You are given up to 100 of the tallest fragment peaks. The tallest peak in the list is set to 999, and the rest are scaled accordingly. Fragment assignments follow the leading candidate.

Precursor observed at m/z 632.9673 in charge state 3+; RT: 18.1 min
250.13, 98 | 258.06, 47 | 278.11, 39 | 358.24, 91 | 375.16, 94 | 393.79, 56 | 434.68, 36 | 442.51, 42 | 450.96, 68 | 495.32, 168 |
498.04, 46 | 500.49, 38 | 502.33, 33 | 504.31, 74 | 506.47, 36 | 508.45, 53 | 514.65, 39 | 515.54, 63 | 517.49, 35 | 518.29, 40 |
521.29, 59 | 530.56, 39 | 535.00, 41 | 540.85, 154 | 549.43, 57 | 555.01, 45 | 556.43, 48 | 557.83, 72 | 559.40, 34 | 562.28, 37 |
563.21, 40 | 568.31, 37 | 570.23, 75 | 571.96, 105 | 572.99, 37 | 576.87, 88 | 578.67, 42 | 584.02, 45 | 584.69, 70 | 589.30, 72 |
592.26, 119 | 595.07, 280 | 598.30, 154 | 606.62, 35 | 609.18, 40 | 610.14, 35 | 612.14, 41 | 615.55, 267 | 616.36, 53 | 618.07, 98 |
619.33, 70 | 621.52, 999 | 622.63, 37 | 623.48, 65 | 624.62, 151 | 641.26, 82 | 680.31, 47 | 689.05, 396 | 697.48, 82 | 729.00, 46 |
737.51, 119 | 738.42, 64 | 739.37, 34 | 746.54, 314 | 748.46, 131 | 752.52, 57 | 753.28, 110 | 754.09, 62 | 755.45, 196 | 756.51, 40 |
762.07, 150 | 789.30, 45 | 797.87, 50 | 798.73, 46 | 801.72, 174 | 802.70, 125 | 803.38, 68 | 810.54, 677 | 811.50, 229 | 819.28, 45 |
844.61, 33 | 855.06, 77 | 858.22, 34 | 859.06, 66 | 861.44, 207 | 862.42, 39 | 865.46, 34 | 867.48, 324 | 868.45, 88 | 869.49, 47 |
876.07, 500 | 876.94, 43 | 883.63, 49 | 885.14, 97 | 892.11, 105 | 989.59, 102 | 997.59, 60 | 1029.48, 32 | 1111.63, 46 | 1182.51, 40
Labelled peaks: a2 at 250.13, b2 at 278.11, b5(2+) or y3-NH3 at 358.24, y3 at 375.16, y4 at 504.31, b4 at 521.29, y13(3+) at 540.85, y9(2+) at 556.43, b9(2+) at 571.96, y10(2+) at 592.26, y14(3+) at 595.07, y5 at 641.26, y11(2+) at 689.05, b11(2+) at 697.48, y12-H2O(2+) or y6-H2O at 737.51, y12(2+) at 746.54, b12-NH3(2+) or b12-H2O(2+) at 753.28, y6 at 755.45, y6 iso1 at 756.51, b12(2+) at 762.07, y13(2+) at 810.54, b14(2+) at 876.07, y14(2+) at 892.11, y8 at 997.59, b8 at 1029.48, y9 at 1111.63, y10 at 1182.51
Top candidate: NYKDH(cam)ANELNHEVEK - likely, 75%; alternatively something unlisted - long shot, 25%

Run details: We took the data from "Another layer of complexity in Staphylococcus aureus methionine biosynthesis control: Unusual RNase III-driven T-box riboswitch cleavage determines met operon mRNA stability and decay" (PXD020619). The sample was prepared from Staphylococcus aureus subsp. aureus str. Newman. Experimental condition: strain: Newman; material: cells; medium: chemically defined medium without methionine; treatment: methionine addition after methionine deprivation; dose: 10 mM methionine; time: 240 min after methionine addition; method: Orbitrap Elite, label-free. Proteolysis: trypsin. Fragmentation was carried out by CID. Fragments were measured at unit resolution, so match them within 0.5 m/z.